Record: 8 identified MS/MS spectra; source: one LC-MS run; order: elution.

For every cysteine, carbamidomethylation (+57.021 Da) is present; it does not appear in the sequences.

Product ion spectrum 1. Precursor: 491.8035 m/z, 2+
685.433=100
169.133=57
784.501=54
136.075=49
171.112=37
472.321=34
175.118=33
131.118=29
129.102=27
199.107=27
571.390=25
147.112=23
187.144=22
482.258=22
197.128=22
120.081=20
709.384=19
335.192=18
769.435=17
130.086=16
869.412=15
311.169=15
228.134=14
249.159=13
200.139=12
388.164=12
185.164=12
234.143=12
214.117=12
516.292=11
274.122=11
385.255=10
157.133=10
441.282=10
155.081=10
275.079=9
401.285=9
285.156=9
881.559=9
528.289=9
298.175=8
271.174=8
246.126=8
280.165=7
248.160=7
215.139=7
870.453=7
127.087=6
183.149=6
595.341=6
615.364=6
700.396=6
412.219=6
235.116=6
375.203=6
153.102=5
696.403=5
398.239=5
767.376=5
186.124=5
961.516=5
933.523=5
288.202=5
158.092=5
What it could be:
1. TPVNVALIR (99%)
Calculated mass: 981.5971 Da
Bond coverage: 8 of 8
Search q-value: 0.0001
Residues the ladder does not order: none
Peak annotations: {"y1-NH3": 158.09, "a2": 171.11, "y1": 175.12, "b2": 199.11, "y2-NH3": 271.17, "b3-H2O": 280.17, "internal NVA": 285.16, "y2": 288.20, "b3": 298.18, "internal PVN": 311.17, "internal NVAL": 398.24, "y3": 401.29, "b4": 412.22, "y8++": 441.28, "y4": 472.32, "y5": 571.39, "y6": 685.43, "y7": 784.50, "y8": 881.56}

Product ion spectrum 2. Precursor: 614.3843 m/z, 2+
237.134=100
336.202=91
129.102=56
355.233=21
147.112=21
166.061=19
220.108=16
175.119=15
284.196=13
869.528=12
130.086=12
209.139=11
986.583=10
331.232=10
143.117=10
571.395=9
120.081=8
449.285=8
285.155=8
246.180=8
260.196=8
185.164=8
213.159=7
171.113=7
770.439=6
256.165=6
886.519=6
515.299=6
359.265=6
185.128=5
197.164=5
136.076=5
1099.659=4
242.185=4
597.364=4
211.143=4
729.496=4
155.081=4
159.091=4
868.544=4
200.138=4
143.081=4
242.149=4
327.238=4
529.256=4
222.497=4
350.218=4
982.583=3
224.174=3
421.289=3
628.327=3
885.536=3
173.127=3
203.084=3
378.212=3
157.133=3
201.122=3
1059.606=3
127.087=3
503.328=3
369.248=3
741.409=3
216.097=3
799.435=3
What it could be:
1. KLTAENLVLVK (90%)
Calculated mass: 1226.7598 Da
Bond coverage: 7 of 10
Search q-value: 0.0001
Residues the ladder does not order: A4-L7
Peak annotations: {"y1-H2O": 129.10, "y1-NH3": 130.09, "y1": 147.11, "b2-H2O": 224.17, "b2": 242.19, "y2": 246.18, "y3": 359.27, "b7": 770.44, "y8": 885.54, "b9": 982.58, "y9": 986.58, "y10": 1099.66}

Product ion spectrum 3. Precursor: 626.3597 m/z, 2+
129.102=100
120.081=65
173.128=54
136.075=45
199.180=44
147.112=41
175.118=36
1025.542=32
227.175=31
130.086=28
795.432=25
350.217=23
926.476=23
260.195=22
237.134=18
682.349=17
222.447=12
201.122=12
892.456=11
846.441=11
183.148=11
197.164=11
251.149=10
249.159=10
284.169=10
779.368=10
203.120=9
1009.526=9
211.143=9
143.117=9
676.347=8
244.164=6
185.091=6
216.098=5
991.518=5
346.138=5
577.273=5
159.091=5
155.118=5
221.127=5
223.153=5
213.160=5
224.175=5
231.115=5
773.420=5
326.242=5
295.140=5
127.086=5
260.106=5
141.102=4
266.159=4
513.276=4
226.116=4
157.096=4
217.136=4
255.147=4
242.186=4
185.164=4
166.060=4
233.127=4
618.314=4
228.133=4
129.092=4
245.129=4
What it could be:
1. LIVMLSEYKR (95%)
Calculated mass: 1250.7057 Da
Bond coverage: 5 of 9
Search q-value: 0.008
Residues the ladder does not order: S6-K9
Peak annotations: {"imm(Y)": 136.08, "y1": 175.12, "a2": 199.18, "b2": 227.18, "b3": 326.24, "y8++": 513.28, "y5": 682.35, "y6": 795.43, "y7": 926.48, "y8": 1025.54}

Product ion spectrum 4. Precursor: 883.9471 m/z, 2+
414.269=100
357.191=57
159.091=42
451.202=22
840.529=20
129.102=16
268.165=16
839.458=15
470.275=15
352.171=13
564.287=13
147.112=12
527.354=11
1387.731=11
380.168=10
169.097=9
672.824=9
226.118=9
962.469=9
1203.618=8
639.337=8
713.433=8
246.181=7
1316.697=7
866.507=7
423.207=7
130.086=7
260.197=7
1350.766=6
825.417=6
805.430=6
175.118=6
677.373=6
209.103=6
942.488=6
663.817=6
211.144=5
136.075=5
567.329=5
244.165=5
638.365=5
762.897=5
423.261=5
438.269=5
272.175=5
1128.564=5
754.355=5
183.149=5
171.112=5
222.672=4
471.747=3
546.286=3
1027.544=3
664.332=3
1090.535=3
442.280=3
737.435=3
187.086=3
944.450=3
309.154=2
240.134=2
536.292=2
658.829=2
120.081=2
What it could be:
1. GGQHALLQHWSEYIK (99%)
Calculated mass: 1765.8900 Da
Bond coverage: 11 of 14
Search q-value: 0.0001
Residues the ladder does not order: G1-Q3, S11-E12
Peak annotations: {"y1-H2O": 129.10, "y1-NH3": 130.09, "imm(Y)": 136.08, "y1": 147.11, "imm(W)": 159.09, "y2": 260.20, "a4": 352.17, "b4": 380.17, "a5": 423.21, "y3": 423.26, "b5": 451.20, "b9++": 471.75, "a6": 536.29, "b6": 564.29, "y5": 639.34, "b12-H2O++": 663.82, "b12++": 672.82, "b7": 677.37, "b13++": 754.36, "y12++": 762.90, "b8": 805.43, "y6": 825.42, "b9": 942.49, "y7-H2O": 944.45, "y7": 962.47, "y8": 1090.54, "b10": 1128.56, "y9": 1203.62, "y10": 1316.70, "y11": 1387.73}

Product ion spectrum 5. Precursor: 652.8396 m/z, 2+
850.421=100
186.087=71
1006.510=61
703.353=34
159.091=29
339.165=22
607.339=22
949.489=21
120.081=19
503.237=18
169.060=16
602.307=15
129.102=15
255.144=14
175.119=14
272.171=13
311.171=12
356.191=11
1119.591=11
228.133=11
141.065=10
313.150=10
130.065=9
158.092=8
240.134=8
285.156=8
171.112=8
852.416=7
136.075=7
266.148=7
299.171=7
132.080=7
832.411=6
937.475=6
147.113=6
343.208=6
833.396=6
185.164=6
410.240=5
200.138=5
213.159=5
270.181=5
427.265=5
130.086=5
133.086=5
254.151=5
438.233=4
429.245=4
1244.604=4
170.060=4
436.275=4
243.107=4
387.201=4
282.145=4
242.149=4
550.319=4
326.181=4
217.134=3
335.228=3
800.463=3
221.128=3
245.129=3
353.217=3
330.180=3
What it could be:
1. ANLGVFTVCAPR (99%)
Calculated mass: 1303.6707 Da
Bond coverage: 10 of 11
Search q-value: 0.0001
Residues the ladder does not order: A1-N2
Peak annotations: {"imm(F)": 120.08, "a2": 158.09, "b2-NH3": 169.06, "internal LG": 171.11, "y1": 175.12, "b2": 186.09, "internal NL-CO": 200.14, "internal NL": 228.13, "y2-NH3": 255.14, "internal LGV": 270.18, "y2": 272.17, "b3-NH3": 282.15, "internal NLG": 285.16, "b3": 299.17, "y3-NH3": 326.18, "b4-NH3": 339.17, "y3": 343.21, "b4": 356.19, "b5-NH3": 438.23, "y4": 503.24, "y5": 602.31, "y6": 703.35, "y7-H2O": 832.41, "y7-NH3": 833.40, "y7": 850.42, "y8": 949.49, "y9": 1006.51, "y10": 1119.59}

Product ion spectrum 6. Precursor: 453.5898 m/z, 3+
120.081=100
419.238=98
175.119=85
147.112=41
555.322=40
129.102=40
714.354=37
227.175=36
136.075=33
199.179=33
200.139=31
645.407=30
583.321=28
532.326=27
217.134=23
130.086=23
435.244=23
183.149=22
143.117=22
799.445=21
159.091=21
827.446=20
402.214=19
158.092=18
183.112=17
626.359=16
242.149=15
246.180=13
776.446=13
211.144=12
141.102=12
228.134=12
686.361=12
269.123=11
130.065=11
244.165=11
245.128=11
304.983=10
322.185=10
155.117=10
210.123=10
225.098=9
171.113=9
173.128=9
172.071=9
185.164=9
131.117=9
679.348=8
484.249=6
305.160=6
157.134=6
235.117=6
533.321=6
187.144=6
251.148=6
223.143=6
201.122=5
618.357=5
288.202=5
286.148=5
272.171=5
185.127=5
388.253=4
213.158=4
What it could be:
1. ERPTVMLLPFR (99%)
Calculated mass: 1357.7540 Da
Bond coverage: 8 of 10
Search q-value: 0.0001
Residues the ladder does not order: E1-R2, P3-T4
Peak annotations: {"imm(F)": 120.08, "y1-NH3": 158.09, "internal TV-CO": 173.13, "y1": 175.12, "internal TV-H2O": 183.11, "internal LP-CO": 183.15, "internal LL-CO": 199.18, "internal TV": 201.12, "y3++": 210.12, "internal LP": 211.14, "internal PF-CO": 217.13, "internal LL": 227.18, "internal PF": 245.13, "b2-NH3": 269.12, "b2": 286.15, "y2-NH3": 305.16, "y2": 322.19, "y3-NH3": 402.21, "y3": 419.24, "b4": 484.25, "y4": 532.33, "a5": 555.32, "b5": 583.32, "y5": 645.41, "a6": 686.36, "b6": 714.35, "y6": 776.45, "a7": 799.45, "b7": 827.45}

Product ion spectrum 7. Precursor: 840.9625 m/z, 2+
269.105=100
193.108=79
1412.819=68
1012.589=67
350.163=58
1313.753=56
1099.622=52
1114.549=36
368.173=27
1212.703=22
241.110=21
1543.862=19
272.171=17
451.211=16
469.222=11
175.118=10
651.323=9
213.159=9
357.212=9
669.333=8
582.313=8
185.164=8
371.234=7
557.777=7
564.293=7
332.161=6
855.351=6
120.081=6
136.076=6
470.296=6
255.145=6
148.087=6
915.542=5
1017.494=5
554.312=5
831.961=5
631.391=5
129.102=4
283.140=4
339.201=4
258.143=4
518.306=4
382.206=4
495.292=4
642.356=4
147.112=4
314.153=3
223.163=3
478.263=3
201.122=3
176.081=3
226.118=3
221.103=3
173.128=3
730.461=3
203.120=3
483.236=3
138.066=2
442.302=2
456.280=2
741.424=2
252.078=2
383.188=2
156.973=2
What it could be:
1. HMVTLSPGQVLFVPR (99%)
Calculated mass: 1679.9181 Da
Bond coverage: 12 of 14
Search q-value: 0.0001
Residues the ladder does not order: G8-Q9, F12-V13
Peak annotations: {"imm(F)": 120.08, "internal VT-CO": 173.13, "y1": 175.12, "internal VL-CO": 185.16, "internal VT": 201.12, "internal VL": 213.16, "a2": 241.11, "y2-NH3": 255.15, "b2": 269.11, "y2": 272.17, "internal PGQ": 283.14, "internal MVT-H2O": 314.15, "internal MVT": 332.16, "b3-H2O": 350.16, "b3": 368.17, "internal PGQV": 382.21, "b4-H2O": 451.21, "b4": 469.22, "internal PGQVL": 495.29, "y4": 518.31, "b5-H2O": 564.29, "y5": 631.39, "internal PGQVLF": 642.36, "b6-H2O": 651.32, "b6": 669.33, "y6": 730.46, "precursor-H2O++": 831.96, "y8": 915.54, "y9": 1012.59, "y10": 1099.62, "y11": 1212.70, "y12": 1313.75, "y13": 1412.82, "y14": 1543.86}

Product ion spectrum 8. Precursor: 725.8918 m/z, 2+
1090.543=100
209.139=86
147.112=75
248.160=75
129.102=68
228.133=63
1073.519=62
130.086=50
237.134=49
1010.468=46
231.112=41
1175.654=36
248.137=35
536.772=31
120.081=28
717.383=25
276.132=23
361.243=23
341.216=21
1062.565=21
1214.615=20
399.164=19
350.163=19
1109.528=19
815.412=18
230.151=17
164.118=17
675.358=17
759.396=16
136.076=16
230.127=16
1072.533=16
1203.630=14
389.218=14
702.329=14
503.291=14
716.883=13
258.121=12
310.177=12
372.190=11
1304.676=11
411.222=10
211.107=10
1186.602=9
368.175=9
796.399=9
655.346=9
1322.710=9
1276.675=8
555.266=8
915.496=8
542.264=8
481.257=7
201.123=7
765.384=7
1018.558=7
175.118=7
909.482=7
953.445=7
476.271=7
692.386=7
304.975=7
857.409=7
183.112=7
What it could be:
1. QFLFRPWDITK (99%)
Calculated mass: 1449.7769 Da
Bond coverage: 9 of 10
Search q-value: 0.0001
Residues the ladder does not order: P6-W7
Peak annotations: {"imm(F)": 120.08, "y1-H2O": 129.10, "y1-NH3": 130.09, "y1": 147.11, "y2-H2O": 230.15, "a2": 248.14, "y2": 248.16, "b2-H2O": 258.12, "b2": 276.13, "y3": 361.24, "b3-NH3": 372.19, "b3": 389.22, "internal PWD": 399.16, "y4": 476.27, "b8-H2O++": 536.77, "internal RPWD": 555.27, "b5-NH3": 675.36, "b5": 692.39, "precursor-H2O++": 716.88, "precursor-NH3++": 717.38, "y6": 759.40, "y7": 915.50, "y8": 1062.57, "b8-H2O": 1072.53, "b8-NH3": 1073.52, "b8": 1090.54, "y9": 1175.65, "b9-NH3": 1186.60, "b9": 1203.63, "a10": 1276.68, "b10": 1304.68, "y10": 1322.71}

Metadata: Species of origin: Mus musculus. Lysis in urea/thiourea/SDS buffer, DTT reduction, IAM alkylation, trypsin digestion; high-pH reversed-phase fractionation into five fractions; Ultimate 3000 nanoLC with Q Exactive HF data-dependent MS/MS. The protease used was trypsin. The instrument in this experiment was Q Exactive HF; ions were fragmented by HCD.